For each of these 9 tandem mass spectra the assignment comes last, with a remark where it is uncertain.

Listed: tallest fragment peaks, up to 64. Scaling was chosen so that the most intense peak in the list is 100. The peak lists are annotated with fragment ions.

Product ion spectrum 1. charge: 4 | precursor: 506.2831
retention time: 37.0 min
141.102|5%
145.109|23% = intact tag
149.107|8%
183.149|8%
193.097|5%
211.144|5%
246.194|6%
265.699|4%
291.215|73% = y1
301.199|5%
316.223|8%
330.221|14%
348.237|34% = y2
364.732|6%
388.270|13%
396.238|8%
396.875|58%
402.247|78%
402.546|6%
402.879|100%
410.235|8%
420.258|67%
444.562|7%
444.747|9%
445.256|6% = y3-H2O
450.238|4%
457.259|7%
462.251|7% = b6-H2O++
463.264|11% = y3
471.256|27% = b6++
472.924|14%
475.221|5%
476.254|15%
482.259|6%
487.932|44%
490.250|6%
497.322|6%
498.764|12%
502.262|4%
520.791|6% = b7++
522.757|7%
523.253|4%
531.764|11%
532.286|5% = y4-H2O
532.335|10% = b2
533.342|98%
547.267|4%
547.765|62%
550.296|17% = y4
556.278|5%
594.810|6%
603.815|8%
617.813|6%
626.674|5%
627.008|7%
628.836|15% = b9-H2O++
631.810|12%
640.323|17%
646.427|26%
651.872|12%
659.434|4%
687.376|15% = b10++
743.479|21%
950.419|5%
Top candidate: [iTRAQ4plex]-K[iTRAQ4plex]DHSGQVFSVVSN[Deamidated]GK[iTRAQ4plex] - 80%; or something else - 20%

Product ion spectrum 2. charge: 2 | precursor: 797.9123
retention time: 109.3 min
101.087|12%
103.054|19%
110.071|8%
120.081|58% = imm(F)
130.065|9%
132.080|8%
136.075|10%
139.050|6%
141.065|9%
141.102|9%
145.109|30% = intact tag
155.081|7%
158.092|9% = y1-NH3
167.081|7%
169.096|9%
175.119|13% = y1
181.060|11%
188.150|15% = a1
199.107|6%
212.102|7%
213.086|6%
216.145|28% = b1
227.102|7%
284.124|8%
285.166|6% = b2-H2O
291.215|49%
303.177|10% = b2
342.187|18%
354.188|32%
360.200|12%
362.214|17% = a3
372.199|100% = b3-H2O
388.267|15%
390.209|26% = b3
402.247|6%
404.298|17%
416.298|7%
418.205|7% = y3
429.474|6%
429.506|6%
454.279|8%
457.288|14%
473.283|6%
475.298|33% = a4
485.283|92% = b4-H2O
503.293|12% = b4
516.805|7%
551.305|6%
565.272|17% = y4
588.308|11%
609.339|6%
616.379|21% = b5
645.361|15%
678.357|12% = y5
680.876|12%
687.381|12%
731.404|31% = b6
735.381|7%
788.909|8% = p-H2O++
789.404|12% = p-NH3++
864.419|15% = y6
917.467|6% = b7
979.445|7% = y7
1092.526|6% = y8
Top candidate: [iTRAQ4plex]-ASSIIDE[Carbamidomethyl]LFQDR - 75%; or something else - 25%

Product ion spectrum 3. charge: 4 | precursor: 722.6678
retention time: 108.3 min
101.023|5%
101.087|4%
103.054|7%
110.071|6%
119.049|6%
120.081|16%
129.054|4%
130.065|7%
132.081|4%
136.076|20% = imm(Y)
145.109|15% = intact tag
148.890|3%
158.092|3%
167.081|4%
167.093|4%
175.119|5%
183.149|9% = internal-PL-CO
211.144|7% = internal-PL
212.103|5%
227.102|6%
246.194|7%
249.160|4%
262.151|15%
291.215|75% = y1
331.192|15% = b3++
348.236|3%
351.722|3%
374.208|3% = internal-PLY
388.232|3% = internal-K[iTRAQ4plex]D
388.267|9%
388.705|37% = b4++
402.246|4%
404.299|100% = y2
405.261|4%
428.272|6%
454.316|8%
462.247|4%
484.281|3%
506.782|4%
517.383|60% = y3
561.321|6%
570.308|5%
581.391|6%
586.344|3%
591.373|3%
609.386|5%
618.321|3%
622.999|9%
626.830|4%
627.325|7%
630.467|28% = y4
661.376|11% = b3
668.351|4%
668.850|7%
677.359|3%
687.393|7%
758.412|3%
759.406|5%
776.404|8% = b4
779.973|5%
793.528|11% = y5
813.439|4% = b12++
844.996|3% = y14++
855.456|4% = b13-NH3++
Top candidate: [iTRAQ4plex]-EK[iTRAQ4plex]DN[Deamidated]GIRPPSLETASPLYLLLK[iTRAQ4plex] - 90%
Modified residues: an iTRAQ 4-plex tag on the N-terminus, an iTRAQ 4-plex tag on K2, deamidation on N4 and an iTRAQ 4-plex tag on K22
Precursor mass error: -0.4 ppm
Intensity explained: 62%
Source protein: Protein 4.2 (EPB42, P16452)
Order not shown by the fragments: E1-D3, G5-P8, P9-E12, T13-L17

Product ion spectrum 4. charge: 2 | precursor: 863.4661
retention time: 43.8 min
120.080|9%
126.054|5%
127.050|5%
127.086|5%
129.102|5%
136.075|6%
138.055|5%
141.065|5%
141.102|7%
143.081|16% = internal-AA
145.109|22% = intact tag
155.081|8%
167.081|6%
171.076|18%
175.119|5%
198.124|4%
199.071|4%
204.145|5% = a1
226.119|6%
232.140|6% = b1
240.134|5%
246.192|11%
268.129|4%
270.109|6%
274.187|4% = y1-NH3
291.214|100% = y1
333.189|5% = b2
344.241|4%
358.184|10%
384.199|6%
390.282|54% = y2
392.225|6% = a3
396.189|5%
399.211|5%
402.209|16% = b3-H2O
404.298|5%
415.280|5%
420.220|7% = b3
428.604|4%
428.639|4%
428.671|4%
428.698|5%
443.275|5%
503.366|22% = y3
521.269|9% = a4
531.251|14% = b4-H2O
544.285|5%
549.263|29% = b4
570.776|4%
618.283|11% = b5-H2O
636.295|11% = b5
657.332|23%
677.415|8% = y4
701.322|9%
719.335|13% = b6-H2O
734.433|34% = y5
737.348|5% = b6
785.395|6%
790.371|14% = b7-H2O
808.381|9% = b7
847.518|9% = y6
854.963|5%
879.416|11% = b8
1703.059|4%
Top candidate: [iTRAQ4plex]-STSESTAALGC[Propionamide]LVK[iTRAQ4plex] - 90%
Modified residues: an iTRAQ 4-plex tag on the N-terminus, propionamide on C11 and an iTRAQ 4-plex tag on K14
Precursor mass error: -2.6 ppm
Intensity explained: 64%
Order not shown by the fragments: none

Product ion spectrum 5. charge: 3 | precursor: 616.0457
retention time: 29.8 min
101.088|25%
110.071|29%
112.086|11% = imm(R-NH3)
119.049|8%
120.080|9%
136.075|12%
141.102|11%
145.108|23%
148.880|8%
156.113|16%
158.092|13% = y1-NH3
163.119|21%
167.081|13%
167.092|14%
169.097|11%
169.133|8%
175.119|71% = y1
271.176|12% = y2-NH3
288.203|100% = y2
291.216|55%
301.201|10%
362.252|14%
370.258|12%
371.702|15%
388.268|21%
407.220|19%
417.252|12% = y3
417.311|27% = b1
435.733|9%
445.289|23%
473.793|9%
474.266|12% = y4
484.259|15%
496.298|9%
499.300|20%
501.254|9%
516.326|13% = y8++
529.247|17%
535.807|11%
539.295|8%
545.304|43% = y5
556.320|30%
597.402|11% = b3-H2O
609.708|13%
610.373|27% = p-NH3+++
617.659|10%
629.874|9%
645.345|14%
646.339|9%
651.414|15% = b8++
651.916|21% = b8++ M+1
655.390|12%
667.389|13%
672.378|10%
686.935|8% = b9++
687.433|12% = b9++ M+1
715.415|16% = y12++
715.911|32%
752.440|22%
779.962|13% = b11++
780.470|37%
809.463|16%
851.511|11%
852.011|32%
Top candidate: [iTRAQ4plex]-K[iTRAQ4plex]PTP[Oxidation]STLK[iTRAQ4plex]AGELR - 45%; or [iTRAQ4plex]-K[iTRAQ4plex]P[Oxidation]TPSTLK[iTRAQ4plex]AGELR - 5%; or something else - 50%
Localization is not certain.

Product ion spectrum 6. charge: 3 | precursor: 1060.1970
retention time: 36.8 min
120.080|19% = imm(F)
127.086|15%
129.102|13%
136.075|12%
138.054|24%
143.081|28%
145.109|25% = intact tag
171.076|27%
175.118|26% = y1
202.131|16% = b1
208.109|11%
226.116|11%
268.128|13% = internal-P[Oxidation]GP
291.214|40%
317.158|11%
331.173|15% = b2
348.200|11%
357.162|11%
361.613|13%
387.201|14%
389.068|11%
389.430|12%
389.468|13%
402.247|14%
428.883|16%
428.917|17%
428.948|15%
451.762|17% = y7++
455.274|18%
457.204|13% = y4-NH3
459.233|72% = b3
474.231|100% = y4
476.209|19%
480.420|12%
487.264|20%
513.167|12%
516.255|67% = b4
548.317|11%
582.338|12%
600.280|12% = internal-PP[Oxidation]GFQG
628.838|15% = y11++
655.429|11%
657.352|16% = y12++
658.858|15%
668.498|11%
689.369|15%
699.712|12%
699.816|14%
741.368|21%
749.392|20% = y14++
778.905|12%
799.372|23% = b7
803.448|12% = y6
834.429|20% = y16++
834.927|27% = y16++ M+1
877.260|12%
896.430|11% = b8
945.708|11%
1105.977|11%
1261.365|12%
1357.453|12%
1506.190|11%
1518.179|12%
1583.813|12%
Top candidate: [iTRAQ4plex]-GEQGP[Oxidation]P[Oxidation]GPP[Oxidation]GFQGLP[Oxidation]GPSGPAGEVGK[iTRAQ4plex]P[Oxidation]GER - 35%; or something else - 65%

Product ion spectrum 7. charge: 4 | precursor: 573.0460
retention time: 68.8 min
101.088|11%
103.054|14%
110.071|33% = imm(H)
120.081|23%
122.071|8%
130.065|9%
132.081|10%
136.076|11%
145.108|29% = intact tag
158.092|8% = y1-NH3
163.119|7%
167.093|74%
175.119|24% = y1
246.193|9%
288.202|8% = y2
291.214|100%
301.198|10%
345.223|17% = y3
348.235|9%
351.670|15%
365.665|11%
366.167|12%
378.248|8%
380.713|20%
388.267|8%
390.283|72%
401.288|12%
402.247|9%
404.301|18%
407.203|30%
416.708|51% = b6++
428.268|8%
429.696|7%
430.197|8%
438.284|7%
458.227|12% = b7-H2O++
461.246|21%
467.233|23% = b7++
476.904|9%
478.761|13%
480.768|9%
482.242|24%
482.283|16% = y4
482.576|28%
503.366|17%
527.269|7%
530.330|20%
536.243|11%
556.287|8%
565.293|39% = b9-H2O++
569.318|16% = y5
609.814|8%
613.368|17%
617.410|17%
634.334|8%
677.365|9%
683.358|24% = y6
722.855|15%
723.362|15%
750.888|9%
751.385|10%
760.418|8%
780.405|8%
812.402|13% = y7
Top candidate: [iTRAQ4plex]-MRPSTDTITVMVENSHGLR selected as M+1 - 99%
Modified residues: an iTRAQ 4-plex tag on the N-terminus
Intensity explained: 27%
Order not shown by the fragments: M1-D6, I8-V12

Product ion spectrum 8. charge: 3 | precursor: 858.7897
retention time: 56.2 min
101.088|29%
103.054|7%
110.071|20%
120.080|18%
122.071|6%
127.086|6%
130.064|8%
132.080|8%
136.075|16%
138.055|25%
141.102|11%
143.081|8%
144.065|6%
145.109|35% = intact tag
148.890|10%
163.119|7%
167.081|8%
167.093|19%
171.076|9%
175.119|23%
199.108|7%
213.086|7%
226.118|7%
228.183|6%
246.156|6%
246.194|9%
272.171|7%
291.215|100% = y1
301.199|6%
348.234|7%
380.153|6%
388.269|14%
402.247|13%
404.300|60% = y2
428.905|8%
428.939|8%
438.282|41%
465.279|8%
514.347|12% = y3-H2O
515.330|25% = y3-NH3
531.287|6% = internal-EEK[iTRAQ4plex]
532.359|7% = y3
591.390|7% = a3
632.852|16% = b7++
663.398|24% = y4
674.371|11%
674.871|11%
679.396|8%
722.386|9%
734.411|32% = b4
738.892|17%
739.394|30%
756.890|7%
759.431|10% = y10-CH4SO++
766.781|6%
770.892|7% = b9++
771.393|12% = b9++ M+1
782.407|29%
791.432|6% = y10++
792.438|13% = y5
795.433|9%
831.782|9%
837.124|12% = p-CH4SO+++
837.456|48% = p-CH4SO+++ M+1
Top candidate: [iTRAQ4plex]-AMK[iTRAQ4plex]DEEK[iTRAQ4plex]M[Oxidation]ELQEMQLK[iTRAQ4plex] selected as M+1 - 50%; or [iTRAQ4plex]-AMK[iTRAQ4plex]DEEK[iTRAQ4plex]M[Oxidation]EIQEMQLK[iTRAQ4plex] selected as M+1 - 50%
The I/L forms fit the peaks equally well.

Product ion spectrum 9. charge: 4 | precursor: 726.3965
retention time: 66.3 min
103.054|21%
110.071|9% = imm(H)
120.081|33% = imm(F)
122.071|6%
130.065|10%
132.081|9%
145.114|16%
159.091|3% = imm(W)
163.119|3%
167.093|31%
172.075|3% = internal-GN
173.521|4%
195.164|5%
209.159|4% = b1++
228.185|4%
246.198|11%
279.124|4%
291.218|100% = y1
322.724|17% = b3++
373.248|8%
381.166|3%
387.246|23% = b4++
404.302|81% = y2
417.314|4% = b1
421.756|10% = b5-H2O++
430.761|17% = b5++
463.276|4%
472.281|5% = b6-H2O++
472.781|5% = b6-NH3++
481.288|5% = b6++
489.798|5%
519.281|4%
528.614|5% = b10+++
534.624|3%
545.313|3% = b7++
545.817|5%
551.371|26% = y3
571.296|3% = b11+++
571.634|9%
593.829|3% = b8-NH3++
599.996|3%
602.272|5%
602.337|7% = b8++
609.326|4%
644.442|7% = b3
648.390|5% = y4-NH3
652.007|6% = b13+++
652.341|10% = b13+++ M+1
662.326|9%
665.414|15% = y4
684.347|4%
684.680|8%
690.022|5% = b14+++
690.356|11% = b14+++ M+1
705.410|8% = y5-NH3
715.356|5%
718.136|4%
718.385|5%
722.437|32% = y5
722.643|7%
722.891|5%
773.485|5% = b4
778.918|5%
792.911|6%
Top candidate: [iTRAQ4plex]-K[iTRAQ4plex]INESTQNWH[Carbamidomethyl]QLENIGNFIK[iTRAQ4plex] - 55%; or [iTRAQ4plex]-K[iTRAQ4plex]INESTQNWHQLE[Carbamidomethyl]NIGNFIK[iTRAQ4plex] - 15%; or something else - 30%
Localization is not certain.

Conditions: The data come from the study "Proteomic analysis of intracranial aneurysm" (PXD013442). Species of origin: Homo sapiens. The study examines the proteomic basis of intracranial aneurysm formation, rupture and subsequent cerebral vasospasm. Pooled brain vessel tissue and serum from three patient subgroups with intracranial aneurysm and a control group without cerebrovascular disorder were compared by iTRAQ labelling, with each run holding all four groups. Pooled tissue disrupted in liquid nitrogen, lysed in 0.5% SDS/100 mM TEAB, BCA assay; serum pooled and depleted with MARS-14 column; iTRAQ labelling; LC-MS/MS on LTQ Orbitrap. Digestion: trypsin. Fragmentation: HCD; instrument: LTQ Orbitrap.